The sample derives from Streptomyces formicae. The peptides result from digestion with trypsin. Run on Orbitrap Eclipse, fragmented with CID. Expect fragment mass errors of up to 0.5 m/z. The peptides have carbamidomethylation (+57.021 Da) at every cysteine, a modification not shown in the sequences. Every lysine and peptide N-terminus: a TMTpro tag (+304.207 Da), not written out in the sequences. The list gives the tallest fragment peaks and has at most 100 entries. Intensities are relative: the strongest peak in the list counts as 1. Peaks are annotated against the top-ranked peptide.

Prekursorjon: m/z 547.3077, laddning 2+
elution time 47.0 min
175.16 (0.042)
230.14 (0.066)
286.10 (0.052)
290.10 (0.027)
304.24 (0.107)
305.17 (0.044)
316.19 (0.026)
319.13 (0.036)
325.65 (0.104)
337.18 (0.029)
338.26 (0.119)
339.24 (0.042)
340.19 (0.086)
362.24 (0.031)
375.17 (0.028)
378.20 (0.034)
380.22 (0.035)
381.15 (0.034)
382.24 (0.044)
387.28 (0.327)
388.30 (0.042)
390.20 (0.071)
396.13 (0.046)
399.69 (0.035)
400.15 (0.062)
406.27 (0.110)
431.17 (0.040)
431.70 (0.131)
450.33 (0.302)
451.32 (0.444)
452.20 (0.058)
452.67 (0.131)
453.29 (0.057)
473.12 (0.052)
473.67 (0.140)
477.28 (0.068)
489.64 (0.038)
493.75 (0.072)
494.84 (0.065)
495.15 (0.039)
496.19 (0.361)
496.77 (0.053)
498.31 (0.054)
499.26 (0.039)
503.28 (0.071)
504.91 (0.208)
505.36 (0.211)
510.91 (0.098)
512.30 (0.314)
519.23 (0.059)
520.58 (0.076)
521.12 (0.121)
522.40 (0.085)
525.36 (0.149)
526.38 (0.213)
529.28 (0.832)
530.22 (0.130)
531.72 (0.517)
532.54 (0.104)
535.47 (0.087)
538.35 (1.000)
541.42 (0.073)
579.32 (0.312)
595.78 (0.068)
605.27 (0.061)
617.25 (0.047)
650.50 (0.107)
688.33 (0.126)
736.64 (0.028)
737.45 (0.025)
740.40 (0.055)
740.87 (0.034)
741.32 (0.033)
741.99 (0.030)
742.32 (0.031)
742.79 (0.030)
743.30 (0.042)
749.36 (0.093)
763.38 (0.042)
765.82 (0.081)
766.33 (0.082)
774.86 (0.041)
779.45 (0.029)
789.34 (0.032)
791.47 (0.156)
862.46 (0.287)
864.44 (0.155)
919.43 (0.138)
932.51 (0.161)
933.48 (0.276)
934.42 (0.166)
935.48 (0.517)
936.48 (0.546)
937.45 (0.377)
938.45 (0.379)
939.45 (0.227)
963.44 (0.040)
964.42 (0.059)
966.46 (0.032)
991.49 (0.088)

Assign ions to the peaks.
- prec-H2O 2+, 538.35
- b(6), 862.46
- b(5), 791.47
- b(7), 919.43
- y(7), 688.33
- b(1), 406.27
- b(2), 477.28
- b(4), 605.27
- y(6), 617.25
- y(1), 175.16
- a(1), 378.20

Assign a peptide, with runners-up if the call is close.
TAAGWAGR
Confidence: 0.99
Close rivals: nothing close